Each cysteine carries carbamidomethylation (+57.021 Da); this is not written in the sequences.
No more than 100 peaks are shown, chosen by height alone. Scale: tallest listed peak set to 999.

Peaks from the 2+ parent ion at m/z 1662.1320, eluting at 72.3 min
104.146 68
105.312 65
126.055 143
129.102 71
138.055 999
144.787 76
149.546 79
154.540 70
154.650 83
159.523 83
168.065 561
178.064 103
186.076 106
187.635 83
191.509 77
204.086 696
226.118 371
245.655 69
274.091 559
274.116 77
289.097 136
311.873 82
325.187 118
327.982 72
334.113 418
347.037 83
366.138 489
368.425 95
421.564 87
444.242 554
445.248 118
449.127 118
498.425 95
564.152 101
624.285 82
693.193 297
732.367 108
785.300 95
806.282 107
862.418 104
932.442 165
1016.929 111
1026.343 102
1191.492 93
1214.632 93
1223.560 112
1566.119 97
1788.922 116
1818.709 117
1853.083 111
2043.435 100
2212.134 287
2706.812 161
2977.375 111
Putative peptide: CQCDELCSYYQSCCADYQAECKPQVT - fairly high
PTMs: only the fixed ones
Chemical formula: C133H199N37O51S6
Precursor mass error: +1.6 ppm
Cleavages seen: 9 of 25
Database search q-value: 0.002
Taxon: Equus caballus
Neutral mass: 3322.249 Da
Termini: one end was not made by the enzyme
Labelled peaks:
| m/z | ion |
|---|---|
| 289.097 | b2 |
| 444.242 | y4 |
| 445.248 | y4 iso1 |
| 449.127 | b3 |
| 564.152 | b4 |
| 693.193 | b5 |
| 732.367 | y6 |
| 806.282 | b6 |
| 932.442 | y8 |
| 1223.560 | y10 |

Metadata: The sample material stems from Equus caballus. The proteins were cleaved with trypsin. Data were collected on Q Exactive.